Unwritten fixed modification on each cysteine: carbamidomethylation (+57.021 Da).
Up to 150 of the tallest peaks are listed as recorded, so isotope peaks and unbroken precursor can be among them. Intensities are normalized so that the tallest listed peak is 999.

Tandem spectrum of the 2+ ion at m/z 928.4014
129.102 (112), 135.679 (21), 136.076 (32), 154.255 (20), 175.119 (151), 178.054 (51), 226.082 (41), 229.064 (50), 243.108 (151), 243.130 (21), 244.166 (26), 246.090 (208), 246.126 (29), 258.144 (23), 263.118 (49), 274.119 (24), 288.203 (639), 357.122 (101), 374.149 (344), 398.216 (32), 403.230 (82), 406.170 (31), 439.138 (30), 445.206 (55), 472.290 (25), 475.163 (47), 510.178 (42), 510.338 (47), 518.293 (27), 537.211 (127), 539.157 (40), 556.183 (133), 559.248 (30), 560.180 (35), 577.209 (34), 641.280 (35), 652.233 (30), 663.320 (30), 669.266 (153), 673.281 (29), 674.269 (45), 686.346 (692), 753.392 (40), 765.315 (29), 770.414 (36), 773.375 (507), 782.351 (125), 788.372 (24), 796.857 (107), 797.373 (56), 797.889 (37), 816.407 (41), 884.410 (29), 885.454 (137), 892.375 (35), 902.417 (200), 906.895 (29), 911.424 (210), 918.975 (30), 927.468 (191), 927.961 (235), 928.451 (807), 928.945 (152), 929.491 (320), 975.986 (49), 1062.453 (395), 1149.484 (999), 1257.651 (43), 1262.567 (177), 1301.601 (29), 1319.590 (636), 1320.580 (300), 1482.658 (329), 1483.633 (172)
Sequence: MNQYGLSCESPGEDLR
ID confidence: very strong
Modified residues: only the fixed ones; Elemental formula: C75H118N22O29S2; Error: +0.3 ppm; Intensity explained: 58%; Backbone bonds with an ion: 12 of 15; Source protein: Glucosamine 6-phosphate N-acetyltransferase (NEMVEDRAFT_v1g107874, A7S7U8); Organism: Nematostella vectensis; Measured neutral mass: 1854.788 Da; Residues whose order the peaks leave open: M1-N2, P11-E13
Peak assignments: 175.119 y1; 288.203 y2; 403.230 y3; 686.346 y6; 773.375 y7; 902.417 y8; 1062.453 y9; 1149.484 y10; 1262.567 y11; 1319.590 y12; 1482.658 y13; 246.090 b2; 374.149 b3; 537.211 b4; 884.410 y8-18; 796.857 y14-18^2; 229.064 b2-17; 357.122 b3-17; 577.209 b5-17; 243.108 int NQ; 258.144 int GLS; 406.170 int NQY; 136.076 immonium Y

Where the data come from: Organism(s): Nematostella vectensis. The digest was prepared with trypsin. MS/MS acquired on Q Exactive. Fragment peaks have been charge-reduced to 1+ wherever their charge could be determined.